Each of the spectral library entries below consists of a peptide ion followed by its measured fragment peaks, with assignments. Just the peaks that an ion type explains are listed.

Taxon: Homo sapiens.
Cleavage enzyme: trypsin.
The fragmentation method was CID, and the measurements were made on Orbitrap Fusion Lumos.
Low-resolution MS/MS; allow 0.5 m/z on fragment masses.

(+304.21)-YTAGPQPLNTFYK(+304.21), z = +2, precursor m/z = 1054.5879
BEGIN PEAKS
440.35|12% "a1"
451.35|21% "y1"
468.31|19% "b1"
541.27|6% "a2"
551.28|6% "b2-H2O"
569.34|18% "b2"
614.37|24% "y2"
622.43|6% "b3-H2O"
640.41|37% "b3"
697.35|26% "b4"
761.50|23% "y3"
821.14|6% "y12²⁺"
862.53|25% "y4"
894.53|12% "a6"
922.46|69% "b6"
923.49|8% "b6 13C"
959.55|6% "y5-NH3"
976.53|30% "y5"
977.53|6% "y5 13C"
1045.73|83% "parent-H2O²⁺"
1132.65|34% "b8"
1133.62|8% "b8 13C"
1169.72|10% "y7-NH3"
1186.71|100% "y7"
1187.62|33% "y7 13C"
1246.74|23% "b9"
1247.71|5% "b9 13C"
1347.71|9% "b10"
1411.80|39% "y9"
1412.75|12% "y9 13C"
1451.84|5% "y10-NH3"
1468.82|67% "y10"
1469.79|17% "y10 13C"
1476.70|11% "b11-H2O"
1494.73|19% "b11"
1539.75|27% "y11"
1540.88|11% "y11 13C"
1640.86|22% "y12"
1641.87|19% "y12 13C"
1657.79|23% "b12"
1658.86|12% "b12 13C"
END PEAKS
ID confidence: firm

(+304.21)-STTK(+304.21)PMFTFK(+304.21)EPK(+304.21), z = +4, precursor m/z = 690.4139
BEGIN PEAKS
451.27|3% "y1"
514.02|23% "b4²⁺"
548.35|21% "y2"
549.46|6% "y2 13C"
628.00|5% "b6²⁺"
659.38|4% "y3-H2O"
679.56|8% "y6²⁺"
737.98|32% "b11³⁺"
753.08|4% "y7²⁺"
825.63|3% "b9²⁺"
867.06|100% "y9²⁺"
1106.23|2% "b11²⁺"
1184.41|2% "y12²⁺"
END PEAKS
ID confidence: firm

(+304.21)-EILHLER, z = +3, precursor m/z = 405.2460
BEGIN PEAKS
175.13|16% "y1"
277.79|100% "y4²⁺"
304.19|16% "y2"
334.27|18% "y5²⁺"
390.85|22% "y6²⁺"
417.27|71% "y3"
418.24|10% "y3 13C"
434.29|35% "b1"
435.26|3% "b1 13C"
455.81|9% "b5²⁺"
520.46|17% "b6²⁺"
529.42|15% "b2-H2O"
530.33|5% "b2-H2O 13C"
547.38|64% "b2"
548.37|7% "b2 13C"
554.29|65% "y4"
555.29|13% "y4 13C"
660.42|70% "b3"
661.40|12% "b3 13C"
667.41|8% "y5"
668.43|2% "y5 13C"
780.48|3% "y6"
781.44|1% "y6 13C"
END PEAKS
ID confidence: firm

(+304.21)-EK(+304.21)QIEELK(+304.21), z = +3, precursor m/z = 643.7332
BEGIN PEAKS
451.35|100% "y1"
452.31|24% "y1 13C"
497.89|28% "b3²⁺"
554.52|63% "b4²⁺"
564.42|18% "y2"
619.01|51% "b5²⁺"
637.72|82% "parent-H2O³⁺"
683.61|48% "b6²⁺"
693.46|22% "y3"
740.06|88% "b7²⁺"
822.55|43% "y4"
823.65|14% "y4 13C"
935.49|16% "y5"
END PEAKS
ID confidence: firm

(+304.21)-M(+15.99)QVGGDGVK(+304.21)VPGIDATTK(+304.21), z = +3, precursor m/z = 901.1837
BEGIN PEAKS
451.33|8% "y1"
653.40|5% "y3"
679.32|6% "b3"
724.44|28% "y4"
748.80|15% "b9²⁺"
798.67|73% "b10²⁺"
819.48|16% "y10²⁺"
839.39|11% "y5"
847.01|4% "b11²⁺"
908.39|25% "b6"
909.43|11% "b6 13C"
931.97|16% "b13²⁺"
983.58|4% "y14²⁺"
989.74|30% "b14²⁺"
1012.17|6% "y15²⁺"
1025.08|12% "b15²⁺"
1064.47|8% "b8"
1066.57|6% "b16-H2O²⁺"
1075.52|5% "b16²⁺"
1106.61|100% "y8"
1107.66|28% "y8 13C"
1125.75|7% "y17²⁺"
1205.71|15% "y9"
1595.87|7% "b10"
1638.05|4% "y10"
END PEAKS
ID confidence: firm